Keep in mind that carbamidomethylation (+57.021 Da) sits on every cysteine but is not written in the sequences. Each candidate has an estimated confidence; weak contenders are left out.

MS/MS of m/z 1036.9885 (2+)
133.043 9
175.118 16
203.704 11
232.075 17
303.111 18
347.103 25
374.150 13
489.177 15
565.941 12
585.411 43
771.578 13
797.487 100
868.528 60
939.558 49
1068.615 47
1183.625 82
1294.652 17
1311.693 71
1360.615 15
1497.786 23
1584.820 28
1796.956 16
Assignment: AACADSWQDEAAPDALLLR
Reliability: 99%
Modified residues: only the fixed ones | Chemical formula: C88H137N25O31S | Mass error: -0.4 ppm | Intensity explained: 91% | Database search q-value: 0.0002 | Protein's organism: Trichoplusia ni | Precursor neutral mass: 2071.962 Da | Order not shown by the fragments: A1-C3, P13-D14, A15-L18
Peak assignments:
133.043 9 imm(C(cam))
175.118 16 y1
203.704 11 ?
232.075 17 int. AC
303.111 18 b3
347.103 25 int. CAD
374.150 13 b4
489.177 15 b5
565.941 12 ?
585.411 43 y5
771.578 13 ?
797.487 100 y7
868.528 60 y8
939.558 49 y9
1068.615 47 y10
1183.625 82 y11
1294.652 17 y12-NH3
1311.693 71 y12
1360.615 15 ?
1497.786 23 y13
1584.820 28 y14
1796.956 16 ?

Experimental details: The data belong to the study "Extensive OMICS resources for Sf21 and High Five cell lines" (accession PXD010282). Species listed for the study: Spodoptera frugiperda and Trichoplusia ni. Sample conditions: strain: High Five; material: cells; extract: tryptic peptides, high pH reversed-phase prefractionated; method: MaxQuant Andromeda peak list, HCD FTMS. Peptides were generated by digestion with trypsin. Note that fragments of known charge are reported as if singly charged.